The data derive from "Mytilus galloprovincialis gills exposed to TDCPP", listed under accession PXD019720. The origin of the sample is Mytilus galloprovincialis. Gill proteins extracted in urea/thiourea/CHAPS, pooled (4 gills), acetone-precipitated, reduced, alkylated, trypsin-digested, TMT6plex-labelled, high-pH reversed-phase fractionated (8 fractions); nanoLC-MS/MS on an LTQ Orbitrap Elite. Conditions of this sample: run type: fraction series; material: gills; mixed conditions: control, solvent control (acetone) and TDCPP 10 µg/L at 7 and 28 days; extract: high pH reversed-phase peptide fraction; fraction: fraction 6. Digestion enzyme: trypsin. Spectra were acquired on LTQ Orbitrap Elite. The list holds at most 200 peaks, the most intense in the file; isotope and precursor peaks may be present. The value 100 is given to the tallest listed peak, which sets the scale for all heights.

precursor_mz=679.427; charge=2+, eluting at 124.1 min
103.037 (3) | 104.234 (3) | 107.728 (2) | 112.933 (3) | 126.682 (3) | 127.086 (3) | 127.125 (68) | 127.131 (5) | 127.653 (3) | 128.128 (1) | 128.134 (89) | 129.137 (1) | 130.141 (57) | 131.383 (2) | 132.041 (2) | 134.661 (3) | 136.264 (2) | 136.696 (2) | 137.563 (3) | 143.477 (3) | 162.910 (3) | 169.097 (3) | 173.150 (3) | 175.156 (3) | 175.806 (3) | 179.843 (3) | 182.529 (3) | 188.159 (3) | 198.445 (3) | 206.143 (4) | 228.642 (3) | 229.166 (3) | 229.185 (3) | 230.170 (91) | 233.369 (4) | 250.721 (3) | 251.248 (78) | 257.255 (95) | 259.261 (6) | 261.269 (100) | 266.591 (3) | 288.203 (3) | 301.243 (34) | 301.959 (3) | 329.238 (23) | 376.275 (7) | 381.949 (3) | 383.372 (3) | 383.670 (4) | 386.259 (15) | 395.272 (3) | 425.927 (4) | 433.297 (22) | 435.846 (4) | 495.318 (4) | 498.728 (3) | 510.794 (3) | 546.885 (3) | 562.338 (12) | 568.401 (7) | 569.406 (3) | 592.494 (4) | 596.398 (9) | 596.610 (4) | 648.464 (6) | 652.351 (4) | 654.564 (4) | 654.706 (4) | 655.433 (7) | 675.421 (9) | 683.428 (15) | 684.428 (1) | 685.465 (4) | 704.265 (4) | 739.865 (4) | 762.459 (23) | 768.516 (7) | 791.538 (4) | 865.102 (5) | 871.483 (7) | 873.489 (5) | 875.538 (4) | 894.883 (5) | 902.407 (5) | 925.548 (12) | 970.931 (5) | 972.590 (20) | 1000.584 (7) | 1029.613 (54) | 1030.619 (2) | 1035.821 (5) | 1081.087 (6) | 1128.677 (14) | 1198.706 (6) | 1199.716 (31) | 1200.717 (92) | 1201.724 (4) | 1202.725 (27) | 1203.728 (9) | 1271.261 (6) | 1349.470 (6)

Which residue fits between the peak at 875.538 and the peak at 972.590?
The spacing of 97.052 matches proline (P), whose residue mass is 97.053.

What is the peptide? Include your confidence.
* (+229.16)-VGPLSLEGK(+229.16): 0.99

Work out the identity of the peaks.
reporter 127.125
reporter 127.131
reporter 128.128
reporter 128.134
reporter 129.137
reporter 130.141
cleaved tag 230.170
a1 301.243
b1 329.238
y1 376.275
b2 386.259
y2 433.297
y3 562.338
a4 568.401
a4+i 569.406
b4 596.398
a5 655.433
y4 675.421
b5 683.428
b5+i 684.428
y5 762.459
y6 875.538
b7 925.548
y7 972.590
y8 1029.613
y8+i 1030.619

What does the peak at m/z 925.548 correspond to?
m/z 925.548: b7, the first 7 residues (VGPLSLE), charge 1+.

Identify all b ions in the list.
b1, b2, b4, b5 and b7.